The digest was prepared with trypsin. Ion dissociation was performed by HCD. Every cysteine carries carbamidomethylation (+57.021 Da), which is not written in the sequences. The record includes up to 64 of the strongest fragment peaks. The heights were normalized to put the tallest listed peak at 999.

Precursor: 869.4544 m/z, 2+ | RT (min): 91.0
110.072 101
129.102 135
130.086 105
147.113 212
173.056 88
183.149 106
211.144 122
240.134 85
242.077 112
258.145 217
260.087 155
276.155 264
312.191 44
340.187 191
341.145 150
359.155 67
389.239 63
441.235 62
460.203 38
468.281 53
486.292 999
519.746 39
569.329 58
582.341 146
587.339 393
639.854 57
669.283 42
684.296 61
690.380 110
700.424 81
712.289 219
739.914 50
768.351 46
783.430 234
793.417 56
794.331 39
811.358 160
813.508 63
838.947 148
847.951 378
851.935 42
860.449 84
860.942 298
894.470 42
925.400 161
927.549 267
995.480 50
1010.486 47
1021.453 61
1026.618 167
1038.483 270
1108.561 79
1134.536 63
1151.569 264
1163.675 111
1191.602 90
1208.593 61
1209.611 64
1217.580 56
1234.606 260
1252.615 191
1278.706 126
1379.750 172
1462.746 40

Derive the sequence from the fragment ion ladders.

Since the precursor at m/z 869.4544 has charge 2+, its neutral mass is 1736.894 Da.

In the y series, reading runs from the C-terminus and begins at water plus a proton (19.018):
y1 147.113: +128.095 = K
y2 276.155: +129.042 = E
y3 389.239: +113.084 = L/I
y4 486.292: +97.053 = P
y5 587.339: +101.047 = T
y6 700.424: +113.085 = L/I
y7 813.508: +113.084 = L/I
y8 927.549: +114.041 = N
y9 1026.618: +99.069 = V
y10 1163.675: +137.057 = H
y11 1278.706: +115.031 = D
y12 1379.750: +101.044 = T
Interval from the last y ion to the full peptide (MH+): 358.15 = a gap (residues unknown)

b ladder (N-terminus first), start = proton (1.007):
b? 173.056: +172.049 = possibly D + G
b? 260.087: +87.031 = S
b? 359.155: +99.068 = V
b? 460.203: +101.048 = T
b? 712.289: +252.086 = possibly D + H
b? 811.358: +99.069 = V
b? 925.400: +114.042 = N
b? 1038.483: +113.083 = L/I
b? 1151.569: +113.086 = L/I
b? 1252.615: +101.046 = T
b? 1462.746: +210.131 = possibly L/I + P
What remains between the final b ion and the whole peptide (MH+, less water)? 257.14 = possibly E + K, or R + T

Putting the steps together: (172.049 Da)SVTDHVNLLTPLEK. This is not a full sequence. I and L are not distinguished.

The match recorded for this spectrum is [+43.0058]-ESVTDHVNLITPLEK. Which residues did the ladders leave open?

The gap of 172.049 is [+43.0058]-E, calculated 172.048.
Its calculated mass is 1736.894 Da, and the precursor gives 1736.894.

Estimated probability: 0.99
Fragment annotation: 147.113 = y1 +K, 276.155 = y2 +E, 389.239 = y3 +L, 486.292 = y4 +P, 587.339 = y5 +T, 700.424 = y6 +I, 813.508 = y7 +L, 927.549 = y8 +N, 1026.618 = y9 +V, 1163.675 = y10 +H, 582.341 = y10 2+, 1278.706 = y11 +D, 639.854 = y11 2+, 1379.750 = y12 +T, 690.380 = y12 2+, 739.914 = y13 2+ +V, 783.430 = y14 2+ +S, 173.056 = b1 +[+43.0058]-E, 260.087 = b2 +S, 359.155 = b3 +V, 460.203 = b4 +T, 712.289 = b6 +DH, 811.358 = b7 +V, 925.400 = b8 +N, 1038.483 = b9 +L, 519.746 = b9 2+, 1151.569 = b10 +I, 1252.615 = b11 +T, 1462.746 = b13 +PL, 129.102 = y1-H2O, 130.086 = y1-NH3, 258.145 = y2-H2O, 468.281 = y4-H2O, 569.329 = y5-H2O, 242.077 = b2-H2O, 341.145 = b3-H2O, 1021.453 = b9-NH3, 1134.536 = b10-NH3, 1234.606 = b11-H2O, 684.296 = a6, 1010.486 = a9, 860.449 = parent-H2O 2+, 860.942 = parent-NH3 2+, 183.149 = int PL-CO, 211.144 = int PL, 312.191 = int ITP, 340.187 = int PLE, 441.235 = int TPLE, 110.072 = imm H